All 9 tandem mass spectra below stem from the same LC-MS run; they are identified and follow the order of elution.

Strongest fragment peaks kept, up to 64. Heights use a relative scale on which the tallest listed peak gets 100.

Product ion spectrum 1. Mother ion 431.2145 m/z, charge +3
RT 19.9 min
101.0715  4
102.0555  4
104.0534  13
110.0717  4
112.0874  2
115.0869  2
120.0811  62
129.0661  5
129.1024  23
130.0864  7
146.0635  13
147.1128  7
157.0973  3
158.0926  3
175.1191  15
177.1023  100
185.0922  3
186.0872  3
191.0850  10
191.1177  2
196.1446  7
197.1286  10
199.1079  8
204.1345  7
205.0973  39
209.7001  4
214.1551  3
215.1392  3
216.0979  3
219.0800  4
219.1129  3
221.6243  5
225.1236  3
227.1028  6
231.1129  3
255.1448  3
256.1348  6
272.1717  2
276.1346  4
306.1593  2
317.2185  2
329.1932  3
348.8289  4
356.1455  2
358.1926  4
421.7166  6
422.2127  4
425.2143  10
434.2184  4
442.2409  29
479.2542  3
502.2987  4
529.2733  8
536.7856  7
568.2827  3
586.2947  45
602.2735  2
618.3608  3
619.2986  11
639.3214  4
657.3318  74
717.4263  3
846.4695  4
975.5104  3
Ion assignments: 147.11 = y1 +K, 204.13 = y2 +G, 317.22 = y3 +L, 502.30 = y5 +AN, 717.43 = y7 +SK, 846.47 = y8 +E, 975.51 = y9 +E, 536.79 = y10++ +P, 358.19 = y10+++, 219.08 = b2 +MS, 129.10 = y1-H2O, 130.09 = y1-NH3, 479.25 = y9-H2O++, 191.09 = a2, 102.06 = immonium E, 104.05 = immonium M
Rank 1: MSPEESKANLGK picked at isotope +1
P(correct): 90%
Close rivals: none
Modifications: none | Neutral mass: 1290.622 Da (M+1 peak) | Order not shown by the fragments: M1-S2, S6-K7, A8-N9

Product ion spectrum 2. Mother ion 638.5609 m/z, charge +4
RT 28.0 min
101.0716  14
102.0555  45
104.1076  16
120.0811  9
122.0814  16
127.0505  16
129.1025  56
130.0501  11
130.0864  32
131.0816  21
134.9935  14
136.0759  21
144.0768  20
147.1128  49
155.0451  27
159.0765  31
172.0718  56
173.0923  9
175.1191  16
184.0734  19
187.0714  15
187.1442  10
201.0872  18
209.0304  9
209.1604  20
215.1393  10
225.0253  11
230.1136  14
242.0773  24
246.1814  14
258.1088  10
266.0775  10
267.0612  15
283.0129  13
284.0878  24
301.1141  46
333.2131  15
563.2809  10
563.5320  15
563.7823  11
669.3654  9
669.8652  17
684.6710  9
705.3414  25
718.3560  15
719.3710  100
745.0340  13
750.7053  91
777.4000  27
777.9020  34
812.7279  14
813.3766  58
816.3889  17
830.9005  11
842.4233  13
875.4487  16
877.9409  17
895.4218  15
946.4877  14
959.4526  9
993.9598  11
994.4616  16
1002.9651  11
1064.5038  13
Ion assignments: 147.11 = y1 +K, 246.18 = y2 +V, 333.21 = y3 +S, 719.37 = y12++, 684.67 = y17+++, 718.36 = y18+++ +T, 750.71 = y19+++ +P, 563.28 = y19++++, 812.73 = y21+++ +GE, 172.07 = b2 +NG, 301.11 = b3 +E, 129.10 = y1-H2O, 130.09 = y1-NH3, 155.05 = b2-NH3, 284.09 = b3-NH3, 144.08 = a2, 101.07 = immonium Q, 102.06 = immonium E, 136.08 = immonium Y, 563.53 = y19++++ iso1, 563.78 = y19++++ iso2
Rank 1: NGEPTVDREDIRGEYTQEQSVK picked at isotope +1
P(correct): 90%
Close rivals: none
Modifications: none | Neutral mass: 2550.214 Da (M+1 peak) | Order not shown by the fragments: V6-D10, I11-Q19

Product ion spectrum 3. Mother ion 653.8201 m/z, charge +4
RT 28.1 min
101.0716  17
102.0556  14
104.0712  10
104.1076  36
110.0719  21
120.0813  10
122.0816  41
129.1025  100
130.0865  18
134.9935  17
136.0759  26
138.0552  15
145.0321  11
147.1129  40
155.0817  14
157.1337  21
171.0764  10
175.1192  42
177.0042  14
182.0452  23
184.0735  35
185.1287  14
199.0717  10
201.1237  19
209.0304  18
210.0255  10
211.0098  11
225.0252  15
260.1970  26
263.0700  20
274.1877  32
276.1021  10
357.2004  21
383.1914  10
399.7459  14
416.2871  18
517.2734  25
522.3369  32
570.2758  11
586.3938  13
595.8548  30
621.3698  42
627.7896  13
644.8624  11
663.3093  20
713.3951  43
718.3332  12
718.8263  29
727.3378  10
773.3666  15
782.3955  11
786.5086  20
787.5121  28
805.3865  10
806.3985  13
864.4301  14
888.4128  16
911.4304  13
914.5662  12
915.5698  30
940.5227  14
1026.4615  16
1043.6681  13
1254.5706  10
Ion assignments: 175.12 = y1 +R, 274.19 = y2 +V, 517.27 = y4 +NE, 782.40 = y6 +QH, 911.43 = y7 +E, 1026.46 = y8 +D, 570.28 = y9++ +L, 1254.57 = y10 +D, 627.79 = y10++, 663.31 = y11++ +A, 727.34 = y12++ +Q, 713.40 = b6, 357.20 = b6++, 940.52 = b8 +IN, 718.33 = y12-H2O++, 718.83 = y12-NH3++, 101.07 = immonium Q, 102.06 = immonium E, 110.07 = immonium H
Rank 1: RKLEADINAM(+15.99)QADLDEQHNEVR picked at isotope +1
P(correct): 98%
Close rivals: none
Modifications: oxidation on M10 | Neutral mass: 2611.251 Da (M+1 peak) | Order not shown by the fragments: R1-D6, I7-N8, A9-M10, Q17-H18, N19-E20

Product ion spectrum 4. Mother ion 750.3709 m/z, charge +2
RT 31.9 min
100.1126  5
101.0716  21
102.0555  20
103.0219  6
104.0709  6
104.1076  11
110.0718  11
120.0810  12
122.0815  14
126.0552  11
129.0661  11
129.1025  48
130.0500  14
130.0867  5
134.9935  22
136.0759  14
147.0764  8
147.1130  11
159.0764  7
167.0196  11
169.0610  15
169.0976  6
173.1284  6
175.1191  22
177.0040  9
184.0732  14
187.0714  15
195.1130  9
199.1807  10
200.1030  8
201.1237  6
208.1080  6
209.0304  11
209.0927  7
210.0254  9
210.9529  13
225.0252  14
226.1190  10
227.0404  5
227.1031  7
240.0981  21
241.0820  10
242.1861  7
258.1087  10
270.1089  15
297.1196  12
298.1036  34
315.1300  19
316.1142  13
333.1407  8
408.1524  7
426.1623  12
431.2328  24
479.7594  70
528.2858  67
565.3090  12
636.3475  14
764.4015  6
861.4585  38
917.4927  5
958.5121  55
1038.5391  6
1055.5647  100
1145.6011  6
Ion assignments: 175.12 = y1 +R, 565.31 = y5, 636.35 = y6 +A, 764.40 = y7 +Q, 861.46 = y8 +P, 431.23 = y8++, 958.51 = y9 +P, 479.76 = y9++, 1055.56 = y10 +P, 528.29 = y10++, 187.07 = b2 +EG, 316.11 = b3 +E, 1038.54 = y10-NH3, 169.06 = b2-H2O, 298.10 = b3-H2O, 426.16 = b4-H2O, 102.06 = a1, 159.08 = a2, 129.07 = AG internal, 195.11 = PP internal, 200.10 = QA internal, 226.12 = QP internal, 240.10 = EQ-H2O internal, 258.11 = EQ internal, 297.12 = GEQ-H2O internal, 315.13 = GEQ internal, 101.07 = immonium Q, 120.08 = immonium F
Rank 1: EGEQPPPQAGSVFR picked at isotope +1
P(correct): 99%
Close rivals: none
Modifications: none | Neutral mass: 1498.727 Da (M+1 peak) | Order not shown by the fragments: E1-G2, G10-F13

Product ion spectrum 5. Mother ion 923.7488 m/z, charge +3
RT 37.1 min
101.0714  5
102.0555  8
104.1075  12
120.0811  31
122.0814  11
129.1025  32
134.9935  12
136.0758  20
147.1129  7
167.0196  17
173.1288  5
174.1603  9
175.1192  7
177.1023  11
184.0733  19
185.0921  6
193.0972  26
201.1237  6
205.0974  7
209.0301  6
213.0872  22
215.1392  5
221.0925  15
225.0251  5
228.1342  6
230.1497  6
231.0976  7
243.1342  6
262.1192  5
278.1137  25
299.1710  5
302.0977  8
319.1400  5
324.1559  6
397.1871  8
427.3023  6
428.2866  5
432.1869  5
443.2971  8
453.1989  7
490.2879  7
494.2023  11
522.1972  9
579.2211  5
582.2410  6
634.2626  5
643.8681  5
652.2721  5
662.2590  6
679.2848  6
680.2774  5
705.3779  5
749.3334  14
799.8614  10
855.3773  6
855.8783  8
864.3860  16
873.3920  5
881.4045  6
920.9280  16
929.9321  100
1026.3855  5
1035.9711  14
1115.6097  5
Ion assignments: 490.29 = y4, 705.38 = y6 +NT, 881.40 = y15++, 929.93 = y16++ +P, 1035.97 = y18++ +PD, 221.09 = b2 +GY, 278.11 = b3 +G, 243.13 = y2-H2O, 920.93 = y16-H2O++, 522.20 = b5-NH3, 579.22 = b6-NH3, 679.28 = b7-H2O, 193.10 = a2, 177.10 = GF-CO internal, 185.09 = PD-CO internal, 205.10 = GF internal, 213.09 = PD internal, 230.15 = TK internal, 231.10 = TE internal, 262.12 = FN internal, 319.14 = GFN internal, 324.16 = PPE internal, 453.20 = PPEE internal, 582.24 = PPEEE internal, 102.06 = immonium E, 120.08 = immonium F, 136.08 = immonium Y
Rank 1: GYGFNGTPDPPEEEAEEDKNTKTEL picked at isotope +2
P(correct): 90%
Close rivals: none
Modifications: none | Protein's organism: Macrostomum lignano | Neutral mass: 2768.225 Da (M+2 peak) | Order not shown by the fragments: G1-Y2, F4-T7, P8-D9, P11-K19, N20-T21, K22-L25

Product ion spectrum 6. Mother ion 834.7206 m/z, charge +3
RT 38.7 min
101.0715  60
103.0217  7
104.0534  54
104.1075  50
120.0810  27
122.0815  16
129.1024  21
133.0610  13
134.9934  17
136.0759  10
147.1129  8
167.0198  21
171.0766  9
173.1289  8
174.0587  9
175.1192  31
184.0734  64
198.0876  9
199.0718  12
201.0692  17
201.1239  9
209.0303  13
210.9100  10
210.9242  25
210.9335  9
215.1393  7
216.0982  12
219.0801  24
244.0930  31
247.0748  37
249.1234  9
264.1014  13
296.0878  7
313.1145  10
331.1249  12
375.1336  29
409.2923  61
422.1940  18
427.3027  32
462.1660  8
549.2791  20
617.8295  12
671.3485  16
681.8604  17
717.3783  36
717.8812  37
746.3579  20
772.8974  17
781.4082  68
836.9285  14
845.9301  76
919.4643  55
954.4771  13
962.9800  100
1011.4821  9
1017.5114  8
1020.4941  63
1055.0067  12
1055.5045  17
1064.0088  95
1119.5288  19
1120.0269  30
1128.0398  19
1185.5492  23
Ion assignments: 175.12 = y1 +R, 549.28 = y4 +PNY, 617.83 = y10++, 681.86 = y11++ +Q, 717.38 = y12++ +A, 781.41 = y13++ +Q, 845.93 = y14++ +E, 919.46 = y15++ +F, 962.98 = y16++ +S, 1020.49 = y17++ +D, 1064.01 = y18++ +S, 1128.04 = y19++ +Q, 1185.55 = y20++ +D, 247.07 = b2 +MD, 375.13 = b3 +Q, 462.17 = b4 +S, 1017.51 = y8-NH3, 772.90 = y13-NH3++, 836.93 = y14-H2O++, 1011.48 = y17-H2O++, 1055.01 = y18-H2O++, 1055.50 = y18-NH3++, 1119.53 = y19-NH3++, 219.08 = a2, 173.13 = SI-CO internal, 198.09 = QS-H2O internal, 201.12 = SI internal, 216.10 = QS internal, 244.09 = DQ internal, 313.11 = DQS-H2O internal, 331.12 = DQS internal, 101.07 = immonium Q, 104.05 = immonium M, 120.08 = immonium F, 136.08 = immonium Y, 717.88 = y12++ iso1, 1120.03 = y19-NH3++ iso1
Rank 1: MDQSDSFEQAQSIELSRPNYR picked at isotope +1
P(correct): 99%
Close rivals: none
Modifications: none | Protein's organism: Macrostomum lignano | Neutral mass: 2501.140 Da (M+1 peak) | Order not shown by the fragments: S12-R17, P18-Y20

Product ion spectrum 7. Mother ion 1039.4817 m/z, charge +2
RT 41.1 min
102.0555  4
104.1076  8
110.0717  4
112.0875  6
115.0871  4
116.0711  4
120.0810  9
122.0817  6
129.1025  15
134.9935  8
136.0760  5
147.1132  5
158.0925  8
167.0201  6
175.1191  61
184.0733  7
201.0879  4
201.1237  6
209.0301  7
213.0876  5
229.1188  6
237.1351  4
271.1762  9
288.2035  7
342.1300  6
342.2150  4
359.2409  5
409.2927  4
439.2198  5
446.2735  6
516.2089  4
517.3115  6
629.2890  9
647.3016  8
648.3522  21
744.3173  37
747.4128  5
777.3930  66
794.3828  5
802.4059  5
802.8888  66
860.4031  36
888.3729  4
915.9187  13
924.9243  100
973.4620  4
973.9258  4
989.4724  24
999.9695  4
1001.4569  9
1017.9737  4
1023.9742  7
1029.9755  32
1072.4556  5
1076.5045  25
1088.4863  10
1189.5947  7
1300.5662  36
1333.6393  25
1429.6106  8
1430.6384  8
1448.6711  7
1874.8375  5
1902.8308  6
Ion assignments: 175.12 = y1 +R, 288.20 = y2 +L, 359.24 = y3 +A, 446.27 = y4 +S, 517.31 = y5 +A, 648.35 = y6 +M, 777.39 = y7 +E, 989.47 = y9 +PD, 1076.50 = y10 +S, 1189.59 = y11 +I, 1333.64 = y13 +GS, 1448.67 = y14 +D, 802.89 = y15++ +R, 860.40 = y16++ +D, 924.92 = y17++ +E, 229.12 = b2 +LD, 629.29 = b5 +EDR, 744.32 = b6 +D, 888.37 = b8 +GS, 1001.46 = b9 +I, 1088.49 = b10 +S, 1300.57 = b12 +PD, 1429.61 = b13 +E, 1902.83 = b18, 158.09 = y1-NH3, 271.18 = y2-NH3, 342.22 = y3-NH3, 794.38 = y15-NH3++, 915.92 = y17-H2O++, 973.93 = y18-NH3++, 201.12 = a2, 973.46 = a9, 1874.84 = a18, 1029.98 = precursor-H2O++, 213.09 = PD internal, 342.13 = PDE internal, 516.21 = DEDR internal, 102.06 = immonium E, 112.09 = immonium R-NH3
Rank 1: LDEDRDGSISPDEMASALR picked at isotope +1
P(correct): 99%
Close rivals: none
Modifications: none | Neutral mass: 2076.949 Da (M+1 peak) | Order not shown by the fragments: L1-D2, G7-S8, P11-D12

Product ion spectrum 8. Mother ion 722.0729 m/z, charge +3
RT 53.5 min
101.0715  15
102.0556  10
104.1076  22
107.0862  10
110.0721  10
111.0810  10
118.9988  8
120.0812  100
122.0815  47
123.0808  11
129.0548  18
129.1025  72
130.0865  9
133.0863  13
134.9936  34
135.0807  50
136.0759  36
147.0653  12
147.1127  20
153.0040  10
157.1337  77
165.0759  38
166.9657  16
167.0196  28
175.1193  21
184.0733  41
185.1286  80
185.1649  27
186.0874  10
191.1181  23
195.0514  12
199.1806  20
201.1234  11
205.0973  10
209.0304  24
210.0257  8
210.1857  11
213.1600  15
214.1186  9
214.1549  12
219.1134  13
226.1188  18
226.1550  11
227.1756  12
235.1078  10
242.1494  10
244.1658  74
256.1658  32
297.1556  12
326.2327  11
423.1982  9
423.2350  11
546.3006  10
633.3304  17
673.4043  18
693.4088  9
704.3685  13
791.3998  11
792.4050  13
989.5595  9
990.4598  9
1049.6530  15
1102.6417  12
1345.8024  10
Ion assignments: 147.11 = y1 +K, 244.17 = y2 +P, 1049.65 = y9, 1345.80 = y12 +PQA, 673.40 = y12++, 185.13 = b2 +AL, 256.17 = b3 +A, 704.37 = b7, 129.10 = y1-H2O, 130.09 = y1-NH3, 226.16 = y2-H2O, 157.13 = a2, 297.16 = PQA internal, 693.41 = PVHFLV internal, 101.07 = immonium Q, 110.07 = immonium H, 120.08 = immonium F
Rank 1: ALAFSDVNPQAPVHFLVIPK picked at isotope +1
P(correct): 90%
Close rivals: none
Modifications: none | Neutral mass: 2163.197 Da (M+1 peak) | Order not shown by the fragments: A1-L2, F4-V7, P9-A11, P12-I18

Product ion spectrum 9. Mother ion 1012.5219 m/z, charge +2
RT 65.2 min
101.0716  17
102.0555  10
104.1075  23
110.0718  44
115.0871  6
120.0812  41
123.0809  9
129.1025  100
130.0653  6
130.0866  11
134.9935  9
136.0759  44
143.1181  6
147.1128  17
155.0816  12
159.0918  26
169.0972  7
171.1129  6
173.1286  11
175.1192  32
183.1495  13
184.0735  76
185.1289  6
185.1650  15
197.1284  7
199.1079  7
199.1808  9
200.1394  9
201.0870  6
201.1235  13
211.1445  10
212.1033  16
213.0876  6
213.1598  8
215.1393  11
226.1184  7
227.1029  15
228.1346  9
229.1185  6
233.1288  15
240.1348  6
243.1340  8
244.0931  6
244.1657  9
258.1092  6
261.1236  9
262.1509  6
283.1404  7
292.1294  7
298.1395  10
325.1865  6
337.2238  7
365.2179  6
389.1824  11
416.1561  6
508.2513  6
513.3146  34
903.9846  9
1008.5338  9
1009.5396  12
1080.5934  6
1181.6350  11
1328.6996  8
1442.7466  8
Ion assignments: 175.12 = y1 +R, 508.25 = y4 +FGE, 1009.54 = y8, 1080.59 = y9 +A, 1181.64 = y10 +T, 1328.70 = y11 +F, 1442.75 = y12 +N, 903.98 = y16++, 102.06 = a1, 101.07 = immonium Q, 120.08 = immonium F
Rank 1: ESPGPLNFTAFLQIFGER picked at isotope +1
P(correct): 90%
Close rivals: none
Modifications: none | Neutral mass: 2023.029 Da (M+1 peak) | Order not shown by the fragments: E1-S2, P3-L6, F11-I14, F15-E17

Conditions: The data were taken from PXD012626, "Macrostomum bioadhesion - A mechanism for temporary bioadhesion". Sample: Macrostomum lignano. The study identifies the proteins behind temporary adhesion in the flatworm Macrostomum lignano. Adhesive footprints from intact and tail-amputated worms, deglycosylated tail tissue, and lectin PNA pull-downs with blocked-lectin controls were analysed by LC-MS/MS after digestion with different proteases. The sample was digested using trypsin. Which instrument and fragmentation? Q Exactive and HCD.